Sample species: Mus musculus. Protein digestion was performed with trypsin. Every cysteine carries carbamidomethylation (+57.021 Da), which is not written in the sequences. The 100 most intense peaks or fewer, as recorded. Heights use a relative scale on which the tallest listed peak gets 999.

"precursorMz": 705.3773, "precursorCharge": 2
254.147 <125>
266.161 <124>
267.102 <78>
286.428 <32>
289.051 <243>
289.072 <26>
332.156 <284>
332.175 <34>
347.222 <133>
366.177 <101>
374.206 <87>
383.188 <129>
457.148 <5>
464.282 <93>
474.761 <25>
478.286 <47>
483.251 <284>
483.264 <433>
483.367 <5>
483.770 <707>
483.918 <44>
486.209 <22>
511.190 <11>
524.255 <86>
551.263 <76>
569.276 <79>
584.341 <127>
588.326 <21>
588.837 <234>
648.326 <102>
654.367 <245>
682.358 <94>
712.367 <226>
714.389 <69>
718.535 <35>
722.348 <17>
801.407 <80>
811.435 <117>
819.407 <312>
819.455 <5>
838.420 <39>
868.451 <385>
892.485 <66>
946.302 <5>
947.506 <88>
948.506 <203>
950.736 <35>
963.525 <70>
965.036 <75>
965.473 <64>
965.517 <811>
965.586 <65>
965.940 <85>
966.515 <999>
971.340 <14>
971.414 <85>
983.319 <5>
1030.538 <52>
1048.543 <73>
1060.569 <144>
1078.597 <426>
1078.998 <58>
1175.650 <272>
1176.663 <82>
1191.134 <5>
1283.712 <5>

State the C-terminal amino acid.
Lysine (K).

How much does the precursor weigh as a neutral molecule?
The m/z less the proton mass (1.00728), all multiplied by 2, is 1408.740 Da.

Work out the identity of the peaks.
712.367 -> y5, 811.435 -> y6, 868.451 -> y7, 965.517 -> y8, 483.264 -> y8 2+, 1078.597 -> y9, 1175.650 -> y10, 588.326 -> y10 2+, 332.156 -> b3, 947.506 -> y8-H2O, 948.506 -> y8-NH3, 1060.569 -> y9-H2O, 254.147 -> internal-PGV, 383.188 -> internal-PGVE, 464.282 -> internal-PLPGV, 1176.663 -> y10 isotope

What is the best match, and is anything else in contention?
YAPLPGVEWIHK
Confidence: near certain, 99%

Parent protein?
Cylicin-1 (Cylc1, A0A1B0GR13), residues 629 to 640.

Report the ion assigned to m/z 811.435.
Identity of m/z 811.435: y6 - the last 6 residues (VEWIHK), charge 1+.

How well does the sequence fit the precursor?
-7.3 ppm, based on a calculated m/z of 705.3824.